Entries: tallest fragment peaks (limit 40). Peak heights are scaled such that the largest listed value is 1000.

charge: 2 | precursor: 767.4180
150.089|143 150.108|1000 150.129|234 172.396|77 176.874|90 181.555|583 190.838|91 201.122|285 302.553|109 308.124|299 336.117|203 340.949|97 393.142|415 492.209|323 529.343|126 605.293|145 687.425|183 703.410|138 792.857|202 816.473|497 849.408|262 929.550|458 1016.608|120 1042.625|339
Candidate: (cam)-DYGVLLESAGIALR
Match probability: 60%
Other possibilities: D(cam)YGVLLESAGIALR (prob. 10%)
The site of the modification is ambiguous.
Assigned peaks for the first candidate:
y5: 529.343
y7: 687.425
y8: 816.473
y9: 929.550
y10: 1042.625
b2: 336.117
b3: 393.142
b4: 492.209
b5: 605.293
a2: 308.124

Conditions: The sample under study is from Mus musculus. Protease: trypsin. Instrument used: LTQ Orbitrap Elite. Fragmentation used: HCD.